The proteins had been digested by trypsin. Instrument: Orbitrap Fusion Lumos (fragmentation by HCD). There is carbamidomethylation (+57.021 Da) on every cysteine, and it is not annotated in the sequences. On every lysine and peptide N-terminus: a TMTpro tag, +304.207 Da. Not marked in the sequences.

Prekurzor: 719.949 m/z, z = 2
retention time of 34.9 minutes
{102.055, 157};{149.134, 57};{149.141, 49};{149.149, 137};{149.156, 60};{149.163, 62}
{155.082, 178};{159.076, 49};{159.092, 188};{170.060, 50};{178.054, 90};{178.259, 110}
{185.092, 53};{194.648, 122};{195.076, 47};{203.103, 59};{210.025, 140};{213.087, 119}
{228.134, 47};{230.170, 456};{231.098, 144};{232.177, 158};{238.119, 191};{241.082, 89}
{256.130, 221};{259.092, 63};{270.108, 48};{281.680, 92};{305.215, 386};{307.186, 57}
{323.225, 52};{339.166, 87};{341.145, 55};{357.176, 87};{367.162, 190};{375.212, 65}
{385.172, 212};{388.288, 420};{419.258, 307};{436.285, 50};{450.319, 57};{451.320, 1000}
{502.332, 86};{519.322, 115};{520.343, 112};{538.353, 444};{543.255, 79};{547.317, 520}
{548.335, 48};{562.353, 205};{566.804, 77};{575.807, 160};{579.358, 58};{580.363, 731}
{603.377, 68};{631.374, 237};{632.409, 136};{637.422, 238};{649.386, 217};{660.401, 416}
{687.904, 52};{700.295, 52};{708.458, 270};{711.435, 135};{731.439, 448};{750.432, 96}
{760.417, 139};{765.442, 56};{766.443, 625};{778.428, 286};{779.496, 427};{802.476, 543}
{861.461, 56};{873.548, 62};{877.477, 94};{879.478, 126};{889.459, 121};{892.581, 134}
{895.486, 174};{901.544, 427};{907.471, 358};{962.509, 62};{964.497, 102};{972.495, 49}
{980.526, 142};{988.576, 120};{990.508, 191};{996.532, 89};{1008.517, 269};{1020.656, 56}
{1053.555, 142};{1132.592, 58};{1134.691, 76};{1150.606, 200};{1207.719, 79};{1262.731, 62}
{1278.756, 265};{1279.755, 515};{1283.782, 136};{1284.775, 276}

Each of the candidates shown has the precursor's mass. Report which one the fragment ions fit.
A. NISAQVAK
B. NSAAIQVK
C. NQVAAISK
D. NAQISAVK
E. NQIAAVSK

E

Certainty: very high, 99%
Peaks accounted for:
ion	m/z
tag ion	305.215
b1	419.258
y1	451.320
a2	519.322
y2-H2O	520.343
y2	538.353
b2	547.317
a3	632.409
y3	637.422
b3	660.401
y4	708.458
prec-NH3++	711.435
b4	731.439
y5	779.496
b5	802.476
a6	873.548
y6	892.581
b6	901.544
b7	988.576